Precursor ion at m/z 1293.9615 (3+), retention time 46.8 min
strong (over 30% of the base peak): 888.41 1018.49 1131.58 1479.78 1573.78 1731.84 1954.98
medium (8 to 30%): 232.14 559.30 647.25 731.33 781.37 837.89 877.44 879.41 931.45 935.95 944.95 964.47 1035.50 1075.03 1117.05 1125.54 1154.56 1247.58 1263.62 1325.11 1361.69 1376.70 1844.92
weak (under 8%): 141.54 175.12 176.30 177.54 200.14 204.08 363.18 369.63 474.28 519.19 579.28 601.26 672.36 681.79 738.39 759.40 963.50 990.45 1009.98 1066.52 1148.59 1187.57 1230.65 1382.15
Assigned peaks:
m/z 1131.58: y11
m/z 1731.84: y17
m/z 1573.78: y15
m/z 1018.49: b19++
m/z 888.41: b17++
m/z 879.41: b17-H2O++
m/z 1075.03: b20++
m/z 935.95: b18-H2O++
m/z 1844.92: y18
m/z 944.95: b18++
m/z 647.25: b5
m/z 1361.69: y13
m/z 837.89: b16++
m/z 731.33: b14++
m/z 1125.54: b21++
m/z 232.14: y2
m/z 1117.05: b21-NH3++
m/z 1066.52: b20-NH3++
m/z 963.50: y9
m/z 672.36: y6
m/z 1009.98: b19-NH3++
m/z 759.40: y7
m/z 990.45: b8
m/z 1230.65: y12
m/z 175.12: y1
m/z 681.79: b13++
m/z 363.18: internal HQP
m/z 519.19: b4
Best hit: HDEHQPFVSGNGGVVNTIFITGPDMVPAGFSPETLGR (prob. 99%)
PTMs: none; Chemical formula: C172H259N47O54S; Monoisotopic mass: 3878.8686 Da; Bonds covered: 20 of 36; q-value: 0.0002; Measured neutral mass: 3878.863 Da; Residues whose order the peaks leave open: H1-H4, P6-V8, S9-G13, V15-N16, P23-D24, P27-A28, G29-F30, P32-L35

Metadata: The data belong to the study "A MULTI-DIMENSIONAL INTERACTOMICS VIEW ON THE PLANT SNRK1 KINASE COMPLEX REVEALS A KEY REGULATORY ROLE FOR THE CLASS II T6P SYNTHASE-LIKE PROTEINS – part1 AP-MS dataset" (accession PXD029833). Taxon: Arabidopsis thaliana. The protease used was trypsin.